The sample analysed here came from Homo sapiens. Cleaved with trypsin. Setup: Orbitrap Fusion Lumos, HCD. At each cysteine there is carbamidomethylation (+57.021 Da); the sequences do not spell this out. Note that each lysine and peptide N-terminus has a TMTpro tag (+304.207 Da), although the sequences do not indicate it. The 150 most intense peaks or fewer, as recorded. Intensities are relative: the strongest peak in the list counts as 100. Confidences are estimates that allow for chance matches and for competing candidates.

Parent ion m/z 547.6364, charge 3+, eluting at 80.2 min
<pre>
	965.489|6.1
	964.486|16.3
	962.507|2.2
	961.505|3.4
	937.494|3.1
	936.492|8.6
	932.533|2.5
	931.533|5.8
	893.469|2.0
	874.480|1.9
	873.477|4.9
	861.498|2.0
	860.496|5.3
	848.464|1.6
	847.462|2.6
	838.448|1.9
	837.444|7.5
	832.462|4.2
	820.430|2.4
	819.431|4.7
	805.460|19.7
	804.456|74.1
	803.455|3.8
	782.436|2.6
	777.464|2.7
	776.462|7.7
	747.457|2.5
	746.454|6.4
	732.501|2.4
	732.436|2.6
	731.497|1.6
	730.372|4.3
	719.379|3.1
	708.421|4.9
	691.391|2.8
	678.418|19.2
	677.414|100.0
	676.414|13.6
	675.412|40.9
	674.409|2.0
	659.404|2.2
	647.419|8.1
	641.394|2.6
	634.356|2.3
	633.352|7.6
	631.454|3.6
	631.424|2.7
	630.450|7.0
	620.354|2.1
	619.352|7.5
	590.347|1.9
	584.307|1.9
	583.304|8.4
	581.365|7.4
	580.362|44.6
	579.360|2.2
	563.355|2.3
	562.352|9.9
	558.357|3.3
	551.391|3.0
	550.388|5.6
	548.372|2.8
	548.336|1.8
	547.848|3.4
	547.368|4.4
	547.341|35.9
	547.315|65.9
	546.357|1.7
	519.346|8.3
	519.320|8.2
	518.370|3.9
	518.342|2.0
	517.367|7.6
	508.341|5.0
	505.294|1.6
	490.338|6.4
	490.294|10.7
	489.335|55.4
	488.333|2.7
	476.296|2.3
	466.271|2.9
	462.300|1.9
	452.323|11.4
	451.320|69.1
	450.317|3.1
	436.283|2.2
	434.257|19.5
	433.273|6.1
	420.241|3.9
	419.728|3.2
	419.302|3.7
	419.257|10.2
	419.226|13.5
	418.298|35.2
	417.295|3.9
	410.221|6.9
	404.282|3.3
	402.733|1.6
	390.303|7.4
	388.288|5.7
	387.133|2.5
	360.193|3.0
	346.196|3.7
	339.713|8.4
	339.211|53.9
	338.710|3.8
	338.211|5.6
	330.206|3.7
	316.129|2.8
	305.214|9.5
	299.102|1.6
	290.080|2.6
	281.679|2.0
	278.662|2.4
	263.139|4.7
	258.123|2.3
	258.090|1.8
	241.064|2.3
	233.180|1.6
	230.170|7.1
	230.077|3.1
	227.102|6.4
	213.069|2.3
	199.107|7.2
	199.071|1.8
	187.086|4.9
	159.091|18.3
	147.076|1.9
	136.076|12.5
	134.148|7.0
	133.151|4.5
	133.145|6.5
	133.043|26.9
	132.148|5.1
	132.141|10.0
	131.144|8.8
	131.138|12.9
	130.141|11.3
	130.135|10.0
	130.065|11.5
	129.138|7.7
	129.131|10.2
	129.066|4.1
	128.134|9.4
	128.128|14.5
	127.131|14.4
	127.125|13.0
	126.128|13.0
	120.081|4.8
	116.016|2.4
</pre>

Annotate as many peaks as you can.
{"451.320": "y(1) +K", "580.362": "y(2) +E", "677.414": "y(3) +P", "339.211": "y(3)^2", "837.444": "y(4) +C", "419.226": "y(4)^2", "418.298": "b(1) +I", "489.335": "b(2) +A", "675.412": "b(3) +W", "804.456": "b(4) +E", "964.486": "b(5) +C", "562.352": "y(2)-H2O", "281.679": "y(2)-H2O^2", "659.404": "y(3)-H2O", "330.206": "y(3)-H2O^2", "819.431": "y(4)-H2O", "410.221": "y(4)-H2O^2", "390.303": "a(1)", "647.419": "a(3)", "776.462": "a(4)", "936.492": "a(5)", "199.107": "internal PE-CO", "227.102": "internal PE", "258.090": "internal CP", "258.123": "internal AW", "290.080": "internal EC", "316.129": "internal WE", "387.133": "internal ECP", "133.043": "immonium C(cam)", "159.091": "immonium W", "305.214": "cleaved tag", "126.128": "tag reporter", "127.125": "tag reporter", "127.131": "tag reporter", "128.128": "tag reporter", "128.134": "tag reporter", "129.131": "tag reporter", "129.138": "tag reporter", "130.135": "tag reporter", "130.141": "tag reporter", "131.138": "tag reporter", "131.144": "tag reporter", "132.141": "tag reporter", "132.148": "tag reporter", "133.145": "tag reporter", "133.151": "tag reporter", "134.148": "tag reporter", "339.713": "y(3)^2+i", "419.302": "b(1)+i", "419.728": "y(4)^2+i", "452.323": "y(1)+i", "490.338": "b(2)+i", "563.355": "y(2)-H2O+i", "581.365": "y(2)+i", "676.414": "b(3)+i", "678.418": "y(3)+i", "777.464": "a(4)+i", "805.460": "b(4)+i", "820.430": "y(4)-H2O+i", "838.448": "y(4)+i", "937.494": "a(5)+i", "965.489": "b(5)+i"}

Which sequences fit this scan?
IAWECPEK
Reliability: confident

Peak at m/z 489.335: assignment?
m/z 489.335, ion b(2), the first 2 residues (IA), charge 1+.

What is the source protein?
(E3-independent) E2 ubiquitin-conjugating enzyme (UBE2O, Q9C0C9), residues 366 to 373.